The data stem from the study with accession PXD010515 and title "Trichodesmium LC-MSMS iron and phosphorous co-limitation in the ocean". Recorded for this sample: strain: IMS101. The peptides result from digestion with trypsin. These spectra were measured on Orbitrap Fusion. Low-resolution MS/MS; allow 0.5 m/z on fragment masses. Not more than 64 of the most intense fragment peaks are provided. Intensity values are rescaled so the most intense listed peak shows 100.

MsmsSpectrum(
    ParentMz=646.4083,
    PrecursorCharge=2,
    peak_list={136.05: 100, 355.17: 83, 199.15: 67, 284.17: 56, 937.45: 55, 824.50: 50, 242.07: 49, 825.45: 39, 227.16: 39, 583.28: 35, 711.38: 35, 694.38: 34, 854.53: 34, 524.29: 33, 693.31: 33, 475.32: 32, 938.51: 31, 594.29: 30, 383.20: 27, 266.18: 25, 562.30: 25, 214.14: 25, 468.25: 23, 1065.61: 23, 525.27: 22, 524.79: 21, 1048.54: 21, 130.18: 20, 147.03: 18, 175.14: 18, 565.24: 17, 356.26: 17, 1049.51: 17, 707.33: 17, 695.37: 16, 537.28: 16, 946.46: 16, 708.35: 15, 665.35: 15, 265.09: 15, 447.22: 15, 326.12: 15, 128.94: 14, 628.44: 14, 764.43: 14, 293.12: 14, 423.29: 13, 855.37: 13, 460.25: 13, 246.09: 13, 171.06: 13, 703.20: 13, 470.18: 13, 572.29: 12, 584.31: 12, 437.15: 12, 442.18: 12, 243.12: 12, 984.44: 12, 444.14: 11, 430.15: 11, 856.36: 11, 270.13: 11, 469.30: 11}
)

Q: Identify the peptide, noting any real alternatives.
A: ILQLIQSLVHK
Posterior probability: 99%

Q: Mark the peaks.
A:
ion	m/z
b3	355.17
a2	199.15
y2	284.17
y8	937.45
y7	824.50
b2	227.16
y5	583.28
y6	711.38
y6-17	694.38
y8 isotope	938.51
y3	383.20
y2-18	266.18
b4	468.25
y9	1065.61
y9-17	1048.54
y1	147.03
b3 isotope	356.26
y9-17 isotope	1049.51
y6-17 isotope	695.37
y5 isotope	584.31

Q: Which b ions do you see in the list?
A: b2, b3 and b4.